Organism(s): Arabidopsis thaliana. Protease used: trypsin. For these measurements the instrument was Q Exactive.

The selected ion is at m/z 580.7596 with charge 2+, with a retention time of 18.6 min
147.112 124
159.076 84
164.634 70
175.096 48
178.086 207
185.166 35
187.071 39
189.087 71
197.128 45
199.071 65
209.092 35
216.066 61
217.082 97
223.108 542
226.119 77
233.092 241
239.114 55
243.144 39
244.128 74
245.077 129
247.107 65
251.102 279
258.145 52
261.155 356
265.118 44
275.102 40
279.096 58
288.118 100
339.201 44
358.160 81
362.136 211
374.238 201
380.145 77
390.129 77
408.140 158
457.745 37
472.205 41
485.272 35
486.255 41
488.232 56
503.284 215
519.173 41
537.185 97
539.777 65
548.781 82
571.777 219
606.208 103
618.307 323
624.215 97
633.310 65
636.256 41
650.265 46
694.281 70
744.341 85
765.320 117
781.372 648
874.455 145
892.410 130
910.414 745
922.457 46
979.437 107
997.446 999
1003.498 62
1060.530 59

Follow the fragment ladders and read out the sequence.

The precursor has m/z 580.7596 and charge 2+, which gives a neutral mass of 1159.505 Da.

y fragments, read from the C-terminus, starting with one water and one proton (19.018):
y1 147.112: +128.094 = K
y2 261.155: +114.043 = N
y3 374.238: +113.083 = L/I
y4 503.284: +129.046 = E
y5 618.307: +115.023 = D
y6 781.372: +163.065 = Y
y7 910.414: +129.042 = E
y8 997.446: +87.032 = S
Last y ion to whole peptide (MH+): 163.07 = Y

The b series goes from the N-terminus, and its starting value is a proton (1.007):
b2 251.102: +250.095 = possibly C + F, or S + Y
b3 380.145: +129.043 = E

Peptide match YSEYDEINK; calc. mass 1159.503 Da. These steps cannot tell L from I.

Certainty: high
Peak labels: y1 147.112, int(SE-CO) 189.087, int(SE-H2O) 199.071, int(SE) 217.082, a2 223.108, b2-H2O 233.092, y2-H2O 243.144, y2-NH3 244.128, int(DE) 245.077, b2 251.102, y2 261.155, int(YD) 279.096, int(DEI) 358.160, b3-H2O 362.136, y3 374.238, b3 380.145, int(EYD-H2O) 390.129, int(EYD) 408.140, int(DEIN) 472.205, y4-H2O 485.272, y4-NH3 486.255, y4 503.284, int(EYDE) 537.185, y5 618.307, y6 781.372, y7-H2O 892.410, y7 910.414, y8-H2O 979.437, y8 997.446
Probable second peptide in the scan: TGELQEEVEK, 2+, precursor 581.28. Ions: b2 159.076, b3 288.118, y5 633.310, y7 874.455, y8 1003.498